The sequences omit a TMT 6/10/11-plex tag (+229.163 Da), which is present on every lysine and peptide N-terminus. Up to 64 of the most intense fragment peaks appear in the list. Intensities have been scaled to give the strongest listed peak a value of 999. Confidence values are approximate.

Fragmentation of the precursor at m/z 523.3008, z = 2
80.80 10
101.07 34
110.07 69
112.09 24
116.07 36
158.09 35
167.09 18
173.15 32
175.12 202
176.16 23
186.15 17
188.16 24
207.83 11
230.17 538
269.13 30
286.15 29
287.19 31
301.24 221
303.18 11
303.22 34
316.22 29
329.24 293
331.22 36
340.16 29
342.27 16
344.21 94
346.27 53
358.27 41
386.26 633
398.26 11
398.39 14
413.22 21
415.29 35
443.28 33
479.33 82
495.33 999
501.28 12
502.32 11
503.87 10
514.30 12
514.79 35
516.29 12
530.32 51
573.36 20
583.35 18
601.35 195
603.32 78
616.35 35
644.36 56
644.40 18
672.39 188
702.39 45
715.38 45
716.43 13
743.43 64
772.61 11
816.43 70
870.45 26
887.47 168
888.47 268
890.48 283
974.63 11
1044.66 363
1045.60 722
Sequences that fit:
#1 NVSAAAQR 99%
PTMs: only the fixed ones; Elemental formula: C40[13C]4H77N14[15N]O14; Precursor mass error: -0.8 ppm; Matched intensity: 38%; Bonds covered: 7 of 7; From protein: Heterogeneous nuclear ribonucleoprotein U (Hnrnpu, Q8VEK3); Organism: Mus musculus; Measured neutral mass: 1044.587 Da; Residues whose order the peaks leave open: none
Explained peaks:
175.12 y1
303.18 y2
516.29 y5
603.32 y6
702.39 y7
344.21 b1
443.28 b2
530.32 b3
601.35 b4
672.39 b5
743.43 b6
158.09 y1-17
286.15 y2-17
583.35 b4-18
316.22 a1
415.29 a2
502.32 a3
573.36 a4
644.40 a5
514.30 p-18(2+)
514.79 p-17(2+)
1045.60 p
101.07 immonium Q
112.09 immonium R-17
230.17 tag ion

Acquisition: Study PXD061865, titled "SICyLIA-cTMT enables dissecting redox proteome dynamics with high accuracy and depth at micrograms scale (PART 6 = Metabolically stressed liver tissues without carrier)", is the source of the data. The sample comes from Mus musculus. Recorded for this sample: strain: C57BL/6J background; material: liver; tmt channels: wild type and ob/ob mouse livers. enzyme=trypsin. Instrument for these spectra: Orbitrap Fusion Lumos. Processing: isotope clusters collapsed and converted to charge 1; other peaks left as measured.